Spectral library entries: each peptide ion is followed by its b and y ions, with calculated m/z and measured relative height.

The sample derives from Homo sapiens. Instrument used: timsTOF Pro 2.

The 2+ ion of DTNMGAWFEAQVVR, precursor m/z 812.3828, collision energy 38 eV
848.462  100 y(7)
590.224  70 b(6)
776.303  64 b(7)
701.394  62 y(6)
1034.542  61 y(8)
331.125  60 b(3)
1105.579  59 y(9)
1162.600  54 y(10)
572.352  50 y(5)
1407.684  50 y(12)
1293.641  47 y(11)
274.187  46 y(2)
373.256  46 y(3)
519.187  36 b(5)
923.372  7 b(8)

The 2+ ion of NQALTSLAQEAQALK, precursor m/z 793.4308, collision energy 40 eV
243.109  100 b(2)
427.230  97 b(4)
971.552  95 y(9)
530.330  80 y(5)
1159.632  77 y(11)
459.293  75 y(4)
314.146  65 b(3)
331.234  64 y(3)
1272.716  61 y(12)
528.278  57 b(5)
858.468  53 y(8)
659.372  52 y(6)
1058.584  46 y(10)
1343.753  43 y(13)
787.431  30 y(7)
728.394  22 b(7)
1127.569  11 b(11)

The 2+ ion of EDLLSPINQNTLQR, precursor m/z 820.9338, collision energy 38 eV
631.352  100 y(5)
416.262  63 y(3)
471.245  54 b(4)
303.178  51 y(2)
1170.623  51 y(10)
358.161  49 b(3)
517.309  41 y(4)
558.277  40 b(5)
1083.591  38 y(9)
873.454  36 y(7)
1010.515  29 b(9)
1283.707  26 y(11)
759.411  25 y(6)
768.414  18 b(7)
655.330  16 b(6)
882.457  6 b(8)